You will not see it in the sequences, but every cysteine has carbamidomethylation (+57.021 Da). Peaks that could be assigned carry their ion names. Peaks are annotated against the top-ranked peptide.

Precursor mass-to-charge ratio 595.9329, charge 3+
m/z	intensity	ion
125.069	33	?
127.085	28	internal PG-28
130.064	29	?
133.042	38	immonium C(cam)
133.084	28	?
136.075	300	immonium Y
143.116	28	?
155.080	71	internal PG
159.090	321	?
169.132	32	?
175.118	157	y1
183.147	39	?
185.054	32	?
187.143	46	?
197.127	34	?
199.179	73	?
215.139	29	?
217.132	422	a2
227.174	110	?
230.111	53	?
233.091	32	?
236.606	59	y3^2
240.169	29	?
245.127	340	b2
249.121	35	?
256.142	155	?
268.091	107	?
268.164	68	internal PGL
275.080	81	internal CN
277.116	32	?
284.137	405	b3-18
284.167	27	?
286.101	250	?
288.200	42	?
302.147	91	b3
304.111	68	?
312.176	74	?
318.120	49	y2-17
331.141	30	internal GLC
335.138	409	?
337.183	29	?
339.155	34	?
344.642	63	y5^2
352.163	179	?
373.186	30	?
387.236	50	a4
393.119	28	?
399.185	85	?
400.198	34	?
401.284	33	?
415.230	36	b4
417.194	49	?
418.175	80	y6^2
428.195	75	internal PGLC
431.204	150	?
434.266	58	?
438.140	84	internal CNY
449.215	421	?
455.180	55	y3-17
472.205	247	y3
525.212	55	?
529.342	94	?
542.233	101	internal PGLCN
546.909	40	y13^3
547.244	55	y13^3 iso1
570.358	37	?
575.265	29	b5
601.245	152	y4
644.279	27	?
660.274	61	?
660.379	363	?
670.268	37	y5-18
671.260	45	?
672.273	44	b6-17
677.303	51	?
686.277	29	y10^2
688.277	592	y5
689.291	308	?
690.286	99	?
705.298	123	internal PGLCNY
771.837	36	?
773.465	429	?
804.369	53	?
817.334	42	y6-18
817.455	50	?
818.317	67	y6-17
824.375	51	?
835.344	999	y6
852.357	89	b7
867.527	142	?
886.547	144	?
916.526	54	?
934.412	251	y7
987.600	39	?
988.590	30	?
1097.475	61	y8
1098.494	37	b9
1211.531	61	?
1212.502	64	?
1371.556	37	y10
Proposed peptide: FPGLCNYVFSEHCR - 0.99
Share of listed intensity explained: 50%; Backbone bonds with an ion: 12 of 13; Precursor neutral mass: 1784.777 Da

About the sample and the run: Species sampled: Homo sapiens. Sample conditions: material: saliva. Proteolytic enzyme: trypsin. Instrument: Q Exactive, HCD.